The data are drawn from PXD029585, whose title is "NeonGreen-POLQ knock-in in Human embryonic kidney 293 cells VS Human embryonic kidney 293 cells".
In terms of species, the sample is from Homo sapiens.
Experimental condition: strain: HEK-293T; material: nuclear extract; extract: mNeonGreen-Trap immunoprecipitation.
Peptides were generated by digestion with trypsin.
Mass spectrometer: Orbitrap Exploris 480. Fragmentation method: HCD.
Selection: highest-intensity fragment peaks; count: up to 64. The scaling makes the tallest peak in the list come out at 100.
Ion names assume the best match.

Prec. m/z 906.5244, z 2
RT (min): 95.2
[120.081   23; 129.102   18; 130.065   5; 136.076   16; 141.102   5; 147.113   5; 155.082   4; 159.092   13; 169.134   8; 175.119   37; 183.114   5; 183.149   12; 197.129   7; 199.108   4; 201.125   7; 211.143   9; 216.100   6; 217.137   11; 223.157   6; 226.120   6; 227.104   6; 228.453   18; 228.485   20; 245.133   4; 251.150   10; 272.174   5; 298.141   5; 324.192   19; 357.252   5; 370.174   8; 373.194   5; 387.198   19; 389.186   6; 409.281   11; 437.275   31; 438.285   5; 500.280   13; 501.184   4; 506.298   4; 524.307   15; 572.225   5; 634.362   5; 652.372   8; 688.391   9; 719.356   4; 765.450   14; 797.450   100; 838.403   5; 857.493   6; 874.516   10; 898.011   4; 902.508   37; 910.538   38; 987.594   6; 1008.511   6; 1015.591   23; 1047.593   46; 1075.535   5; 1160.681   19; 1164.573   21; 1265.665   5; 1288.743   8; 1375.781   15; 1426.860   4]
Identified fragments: 175.119: y1 | 387.198: y3 | 500.280: y4 | 797.450: y7 | 910.538: y8 | 1047.593: y9 | 1160.681: y10 | 1288.743: y11 | 1375.781: y12 | 688.391: y12++ | 324.192: b3 | 437.275: b4 | 524.307: b5 | 652.372: b6 | 765.450: b7 | 902.508: b8 | 1015.591: b9 | 370.174: y3-NH3 | 506.298: b5-H2O | 634.362: b6-H2O | 183.114: a2 | 409.281: a4 | 874.516: a8 | 987.594: a9 | 898.011: parent-NH3++ | 183.149: internal LP-CO | 199.108: internal PT | 201.125: internal LS | 211.143: internal LP | 216.100: internal SQ | 223.157: internal LH-CO | 251.150: internal LH
Putative peptide: (pyro)-QVLLSQLHLPTVLPDR (very strong)
Formula: C83H138N22O23 | Calculated monoisotopic mass: 1811.0305 Da | Precursor error: +2.1 ppm | Matched intensity: 68% | Bonds covered: 10 of 15 | Protein's organism: Homo sapiens | Precursor neutral mass: 1811.034 Da